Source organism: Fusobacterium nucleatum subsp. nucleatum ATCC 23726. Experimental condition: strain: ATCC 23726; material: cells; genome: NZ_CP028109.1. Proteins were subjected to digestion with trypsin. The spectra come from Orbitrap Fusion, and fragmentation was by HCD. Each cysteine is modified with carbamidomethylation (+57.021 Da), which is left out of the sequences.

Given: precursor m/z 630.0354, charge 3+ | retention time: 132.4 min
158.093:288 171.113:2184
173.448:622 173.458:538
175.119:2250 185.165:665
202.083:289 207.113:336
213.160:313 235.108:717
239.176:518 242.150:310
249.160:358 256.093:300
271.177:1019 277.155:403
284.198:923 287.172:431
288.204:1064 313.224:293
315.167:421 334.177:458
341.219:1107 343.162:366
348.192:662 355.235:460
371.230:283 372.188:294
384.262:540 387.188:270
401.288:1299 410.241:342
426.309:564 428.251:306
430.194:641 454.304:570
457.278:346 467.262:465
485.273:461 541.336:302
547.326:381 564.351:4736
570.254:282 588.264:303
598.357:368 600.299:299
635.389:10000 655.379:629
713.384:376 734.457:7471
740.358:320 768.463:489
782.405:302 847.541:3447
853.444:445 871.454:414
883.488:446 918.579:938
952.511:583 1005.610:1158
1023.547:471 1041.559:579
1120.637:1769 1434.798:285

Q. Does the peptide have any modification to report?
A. No modification to report.

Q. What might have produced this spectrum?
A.
  AVLGLSGGIDSALVAYLLR | 99%

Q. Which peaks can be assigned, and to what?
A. {"635.39": "y5", "734.46": "y6", "564.35": "y4", "847.54": "y7", "175.12": "y1", "171.11": "b2", "1120.64": "y10", "401.29": "y3", "1005.61": "y9", "341.22": "b4", "288.20": "y2", "271.18": "y2-NH3", "918.58": "y8", "284.20": "b3", "235.11": "internal-AY", "185.17": "internal-VL-CO", "348.19": "internal-AYL", "655.38": "b8", "952.51": "b11-H2O", "1041.56": "b12", "454.30": "b5", "426.31": "a5", "384.26": "y3-NH3", "768.46": "b9", "1023.55": "b12-H2O", "355.24": "internal-ALVA", "334.18": "internal-VAY", "883.49": "b10", "315.17": "internal-GLSG", "277.16": "internal-YL", "547.33": "y4-NH3", "598.36": "b7", "343.16": "internal-GGID", "249.16": "internal-YL-CO", "207.11": "internal-AY-CO", "213.16": "internal-VL", "541.34": "b6", "313.22": "a4", "202.08": "internal-SGG", "158.09": "y1-NH3", "1434.80": "y14", "371.23": "internal-LGLS", "387.19": "internal-IDSA"}

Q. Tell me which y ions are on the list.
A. y1, y2, y3, y4, y5, y6, y7, y8, y9, y10 and y14.

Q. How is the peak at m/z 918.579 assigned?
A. The ion y8 gives the peak at m/z 918.579; it corresponds to the last 8 residues (ALVAYLLR), charge 1+.

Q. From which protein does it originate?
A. NH(3)-dependent NAD(+) synthetase (nadE, Q8REA7), residues 31 to 49.